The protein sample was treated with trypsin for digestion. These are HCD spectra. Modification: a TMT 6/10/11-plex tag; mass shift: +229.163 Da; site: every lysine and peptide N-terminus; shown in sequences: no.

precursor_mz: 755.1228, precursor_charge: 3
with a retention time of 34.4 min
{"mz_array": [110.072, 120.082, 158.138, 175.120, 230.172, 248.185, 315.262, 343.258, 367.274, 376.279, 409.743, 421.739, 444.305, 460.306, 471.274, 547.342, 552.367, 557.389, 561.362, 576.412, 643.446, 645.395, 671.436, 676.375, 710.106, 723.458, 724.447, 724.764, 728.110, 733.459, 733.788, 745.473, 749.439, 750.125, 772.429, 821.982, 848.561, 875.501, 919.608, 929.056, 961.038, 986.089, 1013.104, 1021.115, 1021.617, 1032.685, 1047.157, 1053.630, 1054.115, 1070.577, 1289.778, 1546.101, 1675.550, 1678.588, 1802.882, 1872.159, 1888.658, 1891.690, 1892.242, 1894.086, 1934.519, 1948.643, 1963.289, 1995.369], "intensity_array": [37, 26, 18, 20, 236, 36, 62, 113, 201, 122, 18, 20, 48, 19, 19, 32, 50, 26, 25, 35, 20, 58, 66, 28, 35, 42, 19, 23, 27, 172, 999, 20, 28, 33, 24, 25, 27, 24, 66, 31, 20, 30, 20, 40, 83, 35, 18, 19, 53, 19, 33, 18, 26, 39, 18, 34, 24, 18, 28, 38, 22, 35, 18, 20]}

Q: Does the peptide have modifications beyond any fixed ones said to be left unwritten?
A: Yes. Present: oxidation on M5.

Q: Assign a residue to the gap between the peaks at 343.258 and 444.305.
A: For a gap of 101.047, the match is threonine (T), with residue mass 101.048.

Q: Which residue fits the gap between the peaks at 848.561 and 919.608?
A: With a residue mass of 71.037, alanine (A) matches the gap of 71.047.

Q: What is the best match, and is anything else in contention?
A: ITLNM[Oxidation]GVGEAIADKK
Est. probability: 99%
Lower-ranked matches: none in contention

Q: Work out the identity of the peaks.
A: 230.172 [tag ion]; 315.262 [a1]; 343.258 [b1]; 367.274 [y2++]; 376.279 [y1]; 444.305 [b2]; 460.306 [y4++]; 552.367 [y6++]; 557.389 [b3]; 645.395 [y8++]; 671.436 [b4]; 723.458 [y10++]; 733.788 [precursor-CH4SO+++]; 749.439 [precursor-NH3+++]; 848.561 [y3]; 875.501 [b6]; 919.608 [y4]; 929.056 [y14-CH4SO++]; 961.038 [y14++]; 1032.685 [y5]; 1289.778 [y8]

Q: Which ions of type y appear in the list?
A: y1, y2, y3, y4, y5, y6, y8, y10 and y14.

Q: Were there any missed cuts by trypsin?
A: Missed after K14; count 1.

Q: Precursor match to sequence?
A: Theoretical m/z = 755.1148, thus error = +10.6 ppm.